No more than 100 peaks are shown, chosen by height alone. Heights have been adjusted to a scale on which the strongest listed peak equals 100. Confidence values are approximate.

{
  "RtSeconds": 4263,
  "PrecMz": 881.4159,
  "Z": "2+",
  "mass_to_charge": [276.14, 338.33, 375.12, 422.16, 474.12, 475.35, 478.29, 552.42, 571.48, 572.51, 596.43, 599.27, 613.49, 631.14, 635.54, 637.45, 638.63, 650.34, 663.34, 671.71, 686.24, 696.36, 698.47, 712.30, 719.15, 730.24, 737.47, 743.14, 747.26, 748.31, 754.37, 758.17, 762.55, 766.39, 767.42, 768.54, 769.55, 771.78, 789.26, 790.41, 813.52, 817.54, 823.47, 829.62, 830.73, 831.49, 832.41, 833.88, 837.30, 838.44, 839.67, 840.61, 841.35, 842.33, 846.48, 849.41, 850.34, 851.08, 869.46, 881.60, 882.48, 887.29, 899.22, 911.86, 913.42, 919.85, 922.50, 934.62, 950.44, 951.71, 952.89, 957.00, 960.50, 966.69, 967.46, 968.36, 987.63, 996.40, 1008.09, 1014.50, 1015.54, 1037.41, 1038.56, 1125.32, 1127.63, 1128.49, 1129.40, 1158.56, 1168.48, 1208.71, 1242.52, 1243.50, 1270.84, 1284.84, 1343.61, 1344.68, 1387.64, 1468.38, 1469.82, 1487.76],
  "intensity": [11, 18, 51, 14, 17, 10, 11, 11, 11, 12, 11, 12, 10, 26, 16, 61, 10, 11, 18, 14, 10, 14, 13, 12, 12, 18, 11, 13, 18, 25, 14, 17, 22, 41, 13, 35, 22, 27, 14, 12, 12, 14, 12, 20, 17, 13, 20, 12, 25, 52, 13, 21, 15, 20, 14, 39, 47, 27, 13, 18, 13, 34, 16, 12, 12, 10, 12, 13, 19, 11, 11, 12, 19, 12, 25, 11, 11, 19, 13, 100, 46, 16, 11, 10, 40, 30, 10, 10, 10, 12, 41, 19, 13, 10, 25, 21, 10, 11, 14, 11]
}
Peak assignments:
276.14,y2 +TR
375.12,y3 +V
637.45,y5 +YV
766.39,y6 +E
1014.50,y8 +M[Oxidation]T
1127.63,y9 +L
1242.52,y10 +D
1343.61,y11 +T
748.31,b7
996.40,b9 +M[Oxidation]T
1387.64,b12 +EYV
730.24,b7-H2O
638.63,y5 isotope
767.42,y6 isotope
1015.54,y8 isotope
1128.49,y9 isotope
1243.50,y10 isotope
1344.68,y11 isotope
ID: TTSETDLM[Oxidation]TEYVVTR - good, 90%; TTSETDLTM[Oxidation]EYVVTR - speculative, 5%
Modifications: oxidation on M8
Molecular formula: C73H120N18O30S
Calculated mass: 1760.8138 Da
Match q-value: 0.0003
Residues whose order the peaks leave open: T1-E4, M8-T9, Y11-V12, T14-R15

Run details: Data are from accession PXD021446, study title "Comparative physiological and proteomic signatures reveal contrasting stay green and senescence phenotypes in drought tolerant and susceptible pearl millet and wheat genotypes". The study's record names Triticum aestivum and [Pennisetum] glaucum subsp. monodii. Recorded for this sample: extract: total protein, SDS-PAGE pre-fractionated, in-gel tryptic digest. Digested with trypsin. The measurements used LTQ Orbitrap Elite as the mass spectrometer and CID for fragmentation. Low-resolution MS/MS; allow 0.5 m/z on fragment masses.